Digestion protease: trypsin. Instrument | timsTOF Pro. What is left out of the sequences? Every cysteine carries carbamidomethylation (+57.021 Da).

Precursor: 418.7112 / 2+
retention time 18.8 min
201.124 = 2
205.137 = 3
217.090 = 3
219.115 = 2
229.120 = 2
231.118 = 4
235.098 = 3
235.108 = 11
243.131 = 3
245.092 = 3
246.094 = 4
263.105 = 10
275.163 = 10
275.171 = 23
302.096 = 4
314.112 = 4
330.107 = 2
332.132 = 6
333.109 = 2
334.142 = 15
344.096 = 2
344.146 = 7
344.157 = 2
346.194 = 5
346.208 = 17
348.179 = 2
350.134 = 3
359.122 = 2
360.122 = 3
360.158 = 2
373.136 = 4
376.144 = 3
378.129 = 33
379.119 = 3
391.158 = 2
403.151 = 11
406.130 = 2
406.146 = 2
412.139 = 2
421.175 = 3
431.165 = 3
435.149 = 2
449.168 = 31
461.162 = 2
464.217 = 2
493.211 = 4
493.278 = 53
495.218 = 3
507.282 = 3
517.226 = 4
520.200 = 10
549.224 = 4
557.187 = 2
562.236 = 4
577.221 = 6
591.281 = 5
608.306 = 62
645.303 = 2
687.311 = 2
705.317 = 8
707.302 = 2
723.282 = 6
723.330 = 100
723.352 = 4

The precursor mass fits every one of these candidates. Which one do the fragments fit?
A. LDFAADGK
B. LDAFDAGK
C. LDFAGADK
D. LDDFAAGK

Result: D, LDDFAAGK. The matched b and y ions number 4 for A, 4 for B, 4 for C and 7 for D.

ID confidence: near certain, 99%
Marked peaks: y7 = 723.330, y6 = 608.306, y5 = 493.278, int. DDF = 378.129, int. DDFA = 449.168, y3 = 275.171, y4 = 346.208, int. DFA = 334.142, int. DF-CO = 235.108, int. DF = 263.105, y7-H2O = 705.317, b3 = 344.146, y6-NH3 = 591.281, b2 = 229.120, a2 = 201.124, int. FA = 219.115